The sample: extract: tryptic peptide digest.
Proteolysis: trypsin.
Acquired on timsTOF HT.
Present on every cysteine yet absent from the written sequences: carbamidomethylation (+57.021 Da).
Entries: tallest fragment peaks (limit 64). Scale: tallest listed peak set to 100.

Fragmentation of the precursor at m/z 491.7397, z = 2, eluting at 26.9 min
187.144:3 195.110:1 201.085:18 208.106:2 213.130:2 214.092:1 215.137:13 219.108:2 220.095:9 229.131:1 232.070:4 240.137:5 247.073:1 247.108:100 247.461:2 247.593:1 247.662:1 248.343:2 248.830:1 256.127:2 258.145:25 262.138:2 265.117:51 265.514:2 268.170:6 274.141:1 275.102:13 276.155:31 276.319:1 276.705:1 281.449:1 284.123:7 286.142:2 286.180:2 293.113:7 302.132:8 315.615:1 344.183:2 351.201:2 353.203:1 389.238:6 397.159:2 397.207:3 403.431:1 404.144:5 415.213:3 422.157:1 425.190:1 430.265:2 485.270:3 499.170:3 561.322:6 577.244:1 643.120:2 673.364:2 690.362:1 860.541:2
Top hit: EYEATLEK (prob. 0.95)
Chemical formula: C43H67N9O17
Backbone bonds with an ion: 4 of 7
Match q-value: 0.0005
Measured neutral mass: 981.465 Da
Stretches of unproven order: E1-Y2, A4-T5, E7-K8
Peaks accounted for: 258.145 = y2-H2O | 265.117 = a2 | 275.102 = b2-H2O | 276.155 = y2 | 284.123 = internal EAT-H2O | 293.113 = b2 | 302.132 = internal EAT | 344.183 = internal TLE | 389.238 = y3 | 404.144 = b3-H2O | 422.157 = b3 | 561.322 = y5 | 690.362 = y6